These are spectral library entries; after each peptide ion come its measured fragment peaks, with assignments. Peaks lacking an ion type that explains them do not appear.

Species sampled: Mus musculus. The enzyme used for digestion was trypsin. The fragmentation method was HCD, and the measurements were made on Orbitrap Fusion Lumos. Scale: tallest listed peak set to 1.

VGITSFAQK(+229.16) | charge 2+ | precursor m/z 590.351
120.081	0.299 (imm F)
143.118	0.081 (int GI-CO)
157.097	0.055 (b2+)
161.092	0.030 (int TS-CO)
171.076	0.051 (int TS-H2O)
171.113	0.035 (int GI)
189.087	0.045 (int TS)
191.118	0.023 (int FA-CO)
197.128	0.235 (int IT-H2O)
207.113	0.056 (int SF-CO)
215.139	0.099 (int IT)
219.113	0.043 (int FA)
230.170	0.410 (intact tag)
235.108	0.053 (int SF)
254.150	0.081 (int GIT-H2O)
270.181	0.056 (b3+)
272.161	0.119 (int GIT)
306.145	0.025 (int SFA)
318.145	0.101 (int TSF-H2O)
336.156	0.037 (int TSF)
353.219	0.031 (b4-H2O+)
359.191	0.021 (int GITS)
371.229	0.034 (b4+)
376.276	0.805 (y1+)
407.194	0.022 (int TSFA)
486.324	0.041 (y2-H2O+)
487.308	0.138 (y2-NH3+)
504.334	0.650 (y2+)
558.344	0.043 (y3-NH3+)
575.371	1.000 (y3+)
705.415	0.026 (y4-NH3+)
722.439	0.489 (y4+)
791.461	0.024 (y5-H2O+)
792.444	0.035 (y5-NH3+)
809.471	0.603 (y5+)
892.507	0.049 (y6-H2O+)
893.494	0.022 (y6-NH3+)
910.518	0.342 (y6+)
1080.626	0.024 (y8+)
Assignment confidence: very high